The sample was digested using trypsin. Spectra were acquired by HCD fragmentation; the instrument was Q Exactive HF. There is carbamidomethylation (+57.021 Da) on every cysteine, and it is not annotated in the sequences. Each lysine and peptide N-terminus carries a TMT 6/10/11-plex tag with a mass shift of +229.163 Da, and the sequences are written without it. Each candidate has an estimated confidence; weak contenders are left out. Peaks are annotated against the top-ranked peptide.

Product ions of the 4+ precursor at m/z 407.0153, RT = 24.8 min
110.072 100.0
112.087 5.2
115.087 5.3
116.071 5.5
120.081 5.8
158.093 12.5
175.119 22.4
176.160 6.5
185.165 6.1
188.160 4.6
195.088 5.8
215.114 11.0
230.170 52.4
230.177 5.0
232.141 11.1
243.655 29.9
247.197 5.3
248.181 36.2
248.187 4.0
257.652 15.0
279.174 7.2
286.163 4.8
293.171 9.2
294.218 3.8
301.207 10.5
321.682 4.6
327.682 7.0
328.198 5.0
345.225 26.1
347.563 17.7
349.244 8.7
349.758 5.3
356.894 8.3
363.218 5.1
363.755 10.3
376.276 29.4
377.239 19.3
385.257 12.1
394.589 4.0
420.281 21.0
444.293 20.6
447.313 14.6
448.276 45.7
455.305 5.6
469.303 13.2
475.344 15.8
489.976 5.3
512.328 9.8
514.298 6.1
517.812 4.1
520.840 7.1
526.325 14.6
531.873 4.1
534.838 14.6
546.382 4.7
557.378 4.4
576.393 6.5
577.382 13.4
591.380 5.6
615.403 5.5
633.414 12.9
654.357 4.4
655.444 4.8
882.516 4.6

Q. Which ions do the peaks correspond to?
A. y1 175.119 | y2 232.141 | y3 345.225 | y4 444.293 | y5 557.378 | y8 882.516 | b1 2+ 294.218 | b5 2+ 534.838 | b5 3+ 356.894 | b6 2+ 591.380 | b6 3+ 394.589 | y1-NH3 158.093 | y2-NH3 215.114 | y3-NH3 328.198 | b2-NH3 2+ 363.755 | b4-NH3 2+ 469.303 | b5-NH3 2+ 526.325 | immonium R-NH3 112.087 | intact tag 230.170

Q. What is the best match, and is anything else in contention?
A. KRPNNLVIGR, 99%

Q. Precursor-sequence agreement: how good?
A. m/z (calc) = 407.0148; error = +1.1 ppm.